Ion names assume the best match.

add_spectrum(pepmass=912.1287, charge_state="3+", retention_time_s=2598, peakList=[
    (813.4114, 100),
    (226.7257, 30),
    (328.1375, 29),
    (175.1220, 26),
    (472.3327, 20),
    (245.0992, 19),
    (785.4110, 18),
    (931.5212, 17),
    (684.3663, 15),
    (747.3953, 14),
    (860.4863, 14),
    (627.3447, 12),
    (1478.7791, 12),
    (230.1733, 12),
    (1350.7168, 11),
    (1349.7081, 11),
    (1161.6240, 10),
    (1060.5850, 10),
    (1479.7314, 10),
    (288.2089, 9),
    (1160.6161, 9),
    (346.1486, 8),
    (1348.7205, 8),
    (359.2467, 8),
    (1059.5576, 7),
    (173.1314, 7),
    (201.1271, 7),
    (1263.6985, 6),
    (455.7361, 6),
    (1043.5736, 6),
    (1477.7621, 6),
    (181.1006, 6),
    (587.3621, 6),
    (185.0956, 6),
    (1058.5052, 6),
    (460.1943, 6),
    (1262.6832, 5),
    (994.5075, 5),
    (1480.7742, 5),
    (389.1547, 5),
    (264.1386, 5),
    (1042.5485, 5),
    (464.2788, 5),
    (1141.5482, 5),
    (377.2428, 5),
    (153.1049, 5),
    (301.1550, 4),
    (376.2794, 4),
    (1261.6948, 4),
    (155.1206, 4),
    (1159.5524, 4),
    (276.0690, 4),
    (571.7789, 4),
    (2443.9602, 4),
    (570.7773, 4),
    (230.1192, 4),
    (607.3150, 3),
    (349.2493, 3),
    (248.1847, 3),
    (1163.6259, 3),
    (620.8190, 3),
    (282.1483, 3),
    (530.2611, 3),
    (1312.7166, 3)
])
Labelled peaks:
* 813.4114 = b5
* 328.1375 = internal PM(+15.99)T-H2O
* 175.1220 = y1
* 472.3327 = y4
* 245.0992 = internal PM(+15.99)
* 785.4110 = a5
* 931.5212 = y8
* 684.3663 = b4
* 747.3953 = y6
* 860.4863 = y7
* 627.3447 = b3
* 230.1733 = whole tag
* 1350.7168 = y12+2i
* 1349.7081 = y12+i
* 1161.6240 = y10+i
* 288.2089 = y2
* 1160.6161 = y10
* 346.1486 = internal PM(+15.99)T
* 1348.7205 = y12
* 359.2467 = y3
* 173.1314 = internal TV-CO
* 201.1271 = internal TV
* 1263.6985 = y11+2i
* 1477.7621 = y13
* 587.3621 = y5
* 460.1943 = internal ALC(+57.02)D
* 1262.6832 = y11+i
* 389.1547 = internal LC(+57.02)D
* 1042.5485 = y9-NH3
* 464.2788 = b2
* 377.2428 = b1
* 301.1550 = internal TQA
* 1261.6948 = y11
* 276.0690 = internal C(+57.02)D
* 230.1192 = internal TQ
* 349.2493 = a1
Match: (+229.16)-FSYGEPM(+15.99)TVESTTQALC(+57.02)DLALR, secure, 99%
Mods: a TMT 6/10/11-plex tag on the N-terminus, oxidation on M7 and carbamidomethylation on C17; Matched intensity: 73%; Order taken from the database: P6-V9, T13-Q14

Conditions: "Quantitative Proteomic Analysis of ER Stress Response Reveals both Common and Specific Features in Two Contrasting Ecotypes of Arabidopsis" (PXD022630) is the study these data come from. The sample originates from Arabidopsis thaliana. The sample: material: whole seedlings. Enzyme: trypsin. Note that the data were acquired on Q Exactive with HCD fragmentation.